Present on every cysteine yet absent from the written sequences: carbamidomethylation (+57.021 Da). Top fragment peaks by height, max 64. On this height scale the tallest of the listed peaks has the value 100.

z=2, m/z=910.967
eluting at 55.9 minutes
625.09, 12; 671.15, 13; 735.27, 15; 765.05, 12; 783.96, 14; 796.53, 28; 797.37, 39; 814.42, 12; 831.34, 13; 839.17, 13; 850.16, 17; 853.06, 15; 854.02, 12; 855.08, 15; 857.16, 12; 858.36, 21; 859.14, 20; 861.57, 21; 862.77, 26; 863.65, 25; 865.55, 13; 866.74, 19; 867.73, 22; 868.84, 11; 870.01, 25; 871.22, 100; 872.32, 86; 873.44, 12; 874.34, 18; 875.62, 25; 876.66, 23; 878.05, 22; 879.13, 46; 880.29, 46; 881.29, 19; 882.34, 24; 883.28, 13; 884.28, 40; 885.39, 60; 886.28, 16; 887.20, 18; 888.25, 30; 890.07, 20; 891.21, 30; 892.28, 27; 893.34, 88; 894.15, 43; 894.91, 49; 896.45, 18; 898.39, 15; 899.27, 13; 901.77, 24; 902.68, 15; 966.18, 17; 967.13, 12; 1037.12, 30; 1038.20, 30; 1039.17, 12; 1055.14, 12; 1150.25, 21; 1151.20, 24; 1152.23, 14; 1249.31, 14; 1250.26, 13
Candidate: LDEDVVIANLDADKYK (90%)
Elemental formula: C80H129N19O29 | Share of listed intensity explained: 3% | Bonds covered: 2 of 15 | Precursor neutral mass: 1819.919 Da | Order taken from the database: L1-D2, E3-V6, I7-K16
Matched peaks:
  671.15 b6
  797.37 y14++

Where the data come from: The digesting enzyme was trypsin. The technique used to fragment the peptides was CID. Fragment tolerance: 0.5 m/z.